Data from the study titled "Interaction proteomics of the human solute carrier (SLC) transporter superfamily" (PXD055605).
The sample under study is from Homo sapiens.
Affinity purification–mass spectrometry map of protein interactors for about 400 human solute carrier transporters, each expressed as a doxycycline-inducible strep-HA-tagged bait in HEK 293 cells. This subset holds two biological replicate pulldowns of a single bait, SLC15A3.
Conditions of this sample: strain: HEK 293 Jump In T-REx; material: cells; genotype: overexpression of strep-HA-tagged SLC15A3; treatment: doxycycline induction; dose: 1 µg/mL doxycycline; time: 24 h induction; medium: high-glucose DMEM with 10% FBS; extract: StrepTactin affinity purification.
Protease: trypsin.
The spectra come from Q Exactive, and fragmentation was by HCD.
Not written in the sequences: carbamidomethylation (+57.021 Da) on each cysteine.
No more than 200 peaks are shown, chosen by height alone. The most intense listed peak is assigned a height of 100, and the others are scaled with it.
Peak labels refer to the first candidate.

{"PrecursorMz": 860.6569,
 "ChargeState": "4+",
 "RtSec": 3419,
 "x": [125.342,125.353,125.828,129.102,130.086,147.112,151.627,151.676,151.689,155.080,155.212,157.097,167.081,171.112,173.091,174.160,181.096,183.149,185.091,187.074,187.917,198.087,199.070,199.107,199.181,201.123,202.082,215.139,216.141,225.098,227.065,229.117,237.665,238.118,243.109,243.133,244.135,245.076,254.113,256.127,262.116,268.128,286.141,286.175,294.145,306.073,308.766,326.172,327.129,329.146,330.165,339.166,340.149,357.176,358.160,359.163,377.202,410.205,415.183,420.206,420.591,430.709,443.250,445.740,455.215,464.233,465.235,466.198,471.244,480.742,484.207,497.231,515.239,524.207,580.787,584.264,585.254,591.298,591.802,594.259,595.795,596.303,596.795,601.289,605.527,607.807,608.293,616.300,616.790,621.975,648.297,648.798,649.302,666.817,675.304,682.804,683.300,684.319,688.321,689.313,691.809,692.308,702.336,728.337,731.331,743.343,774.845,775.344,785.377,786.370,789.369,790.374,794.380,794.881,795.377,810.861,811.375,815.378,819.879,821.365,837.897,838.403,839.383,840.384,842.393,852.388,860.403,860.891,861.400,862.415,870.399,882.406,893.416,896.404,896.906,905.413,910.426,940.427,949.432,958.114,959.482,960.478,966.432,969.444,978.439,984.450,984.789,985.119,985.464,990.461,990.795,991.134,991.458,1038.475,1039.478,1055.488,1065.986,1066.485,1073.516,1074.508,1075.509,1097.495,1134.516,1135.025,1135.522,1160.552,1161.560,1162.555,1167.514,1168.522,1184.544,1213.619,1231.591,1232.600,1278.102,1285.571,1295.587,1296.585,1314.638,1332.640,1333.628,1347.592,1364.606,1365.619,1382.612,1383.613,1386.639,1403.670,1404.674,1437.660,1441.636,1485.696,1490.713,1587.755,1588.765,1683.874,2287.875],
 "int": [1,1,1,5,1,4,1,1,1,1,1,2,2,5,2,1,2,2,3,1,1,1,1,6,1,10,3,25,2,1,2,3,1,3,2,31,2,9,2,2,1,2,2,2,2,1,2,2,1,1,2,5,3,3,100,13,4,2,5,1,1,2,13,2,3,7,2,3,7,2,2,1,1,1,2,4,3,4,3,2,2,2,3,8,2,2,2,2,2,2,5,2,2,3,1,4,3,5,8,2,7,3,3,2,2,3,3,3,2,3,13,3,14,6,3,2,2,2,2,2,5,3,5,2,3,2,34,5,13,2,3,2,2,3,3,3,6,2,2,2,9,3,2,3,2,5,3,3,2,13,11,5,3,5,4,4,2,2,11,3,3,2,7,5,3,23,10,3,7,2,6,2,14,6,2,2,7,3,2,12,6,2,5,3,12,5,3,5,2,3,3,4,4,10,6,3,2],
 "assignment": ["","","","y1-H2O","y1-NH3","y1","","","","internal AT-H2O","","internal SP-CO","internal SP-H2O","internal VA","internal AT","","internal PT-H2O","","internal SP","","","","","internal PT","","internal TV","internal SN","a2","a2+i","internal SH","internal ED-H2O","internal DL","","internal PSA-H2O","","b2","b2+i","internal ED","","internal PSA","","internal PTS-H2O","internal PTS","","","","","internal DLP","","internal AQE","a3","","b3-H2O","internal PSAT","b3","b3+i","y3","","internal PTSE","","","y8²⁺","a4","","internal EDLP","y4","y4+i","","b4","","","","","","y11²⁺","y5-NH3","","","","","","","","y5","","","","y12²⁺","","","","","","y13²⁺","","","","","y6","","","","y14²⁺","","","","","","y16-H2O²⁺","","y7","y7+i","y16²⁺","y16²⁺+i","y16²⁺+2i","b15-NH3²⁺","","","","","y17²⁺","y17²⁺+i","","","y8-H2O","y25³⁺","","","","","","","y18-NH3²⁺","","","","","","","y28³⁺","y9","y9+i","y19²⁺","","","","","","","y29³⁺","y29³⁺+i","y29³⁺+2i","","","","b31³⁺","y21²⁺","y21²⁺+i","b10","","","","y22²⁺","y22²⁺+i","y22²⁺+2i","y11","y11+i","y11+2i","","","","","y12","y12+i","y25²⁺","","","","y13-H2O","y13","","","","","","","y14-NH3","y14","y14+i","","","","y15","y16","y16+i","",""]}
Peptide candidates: {"IEDLPTSESTVHAQEQSPSATASNVATSHSTEK": "99%"}
Formula: C141H227N41O59
Theoretical neutral mass: 3438.6023 Da
Explained intensity: 63%
Bonds covered: 25 of 32
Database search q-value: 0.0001
Protein: Podoplanin (PDPN, Q86YL7)
Neutral mass: 3438.598 Da
Order taken from the database: I1-E2, T6-E8, S9-T10, A13-Q14, E15-Q16, S23-N24